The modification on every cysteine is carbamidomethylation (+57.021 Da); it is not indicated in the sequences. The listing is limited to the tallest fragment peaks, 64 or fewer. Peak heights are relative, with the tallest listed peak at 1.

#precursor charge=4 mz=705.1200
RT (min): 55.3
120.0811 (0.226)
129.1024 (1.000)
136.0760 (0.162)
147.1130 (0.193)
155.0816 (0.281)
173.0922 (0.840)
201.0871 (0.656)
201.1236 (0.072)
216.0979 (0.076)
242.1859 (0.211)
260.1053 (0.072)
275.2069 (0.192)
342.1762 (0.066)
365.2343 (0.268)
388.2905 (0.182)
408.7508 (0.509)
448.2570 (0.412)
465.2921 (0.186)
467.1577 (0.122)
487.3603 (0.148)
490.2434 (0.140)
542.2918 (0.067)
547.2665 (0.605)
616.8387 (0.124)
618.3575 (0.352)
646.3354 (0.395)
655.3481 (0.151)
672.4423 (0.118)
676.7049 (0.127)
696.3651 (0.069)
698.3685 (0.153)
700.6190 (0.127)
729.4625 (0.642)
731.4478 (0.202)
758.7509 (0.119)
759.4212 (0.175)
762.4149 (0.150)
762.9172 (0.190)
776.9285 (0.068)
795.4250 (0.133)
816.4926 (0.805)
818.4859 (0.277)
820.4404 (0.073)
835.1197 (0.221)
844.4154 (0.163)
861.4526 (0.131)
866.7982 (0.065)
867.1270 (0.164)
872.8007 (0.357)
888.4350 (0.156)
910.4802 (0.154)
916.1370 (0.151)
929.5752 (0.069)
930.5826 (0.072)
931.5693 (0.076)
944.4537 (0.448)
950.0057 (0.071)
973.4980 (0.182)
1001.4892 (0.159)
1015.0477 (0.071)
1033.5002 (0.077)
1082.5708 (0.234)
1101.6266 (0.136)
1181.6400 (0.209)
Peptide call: [Acetyl]-EPELLVAHAYTRYMGDLSGGQVLKK (confidence 0.90)
Modified residues: acetylation on the N-terminus; Elemental formula: C126H201N33O38S; Theoretical neutral mass: 2816.4531 Da; Mass error: -0.8 ppm; Cleavages seen: 11 of 24; Taxon: Homo sapiens; Stretches of unproven order: E1-R12, G15-D16, G20-Q21
Explained peaks:
- y1-18, 129.1024
- imm(Y), 136.0760
- y1, 147.1130
- y2, 275.2069
- internal GGQV, 342.1762
- y7(2+), 365.2343
- y3, 388.2905
- y8(2+), 408.7508
- y9(2+), 465.2921
- internal YMGD, 467.1577
- y4, 487.3603
- y12(2+), 616.8387
- y6, 672.4423
- y13(2+), 698.3685
- prec-18(4+), 700.6190
- y7, 729.4625
- y8, 816.4926
- y9, 929.5752
- y9 isotope, 930.5826
- b17(2+), 1001.4892
- y11, 1101.6266

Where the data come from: Organism of origin: Homo sapiens. Frag. method: HCD.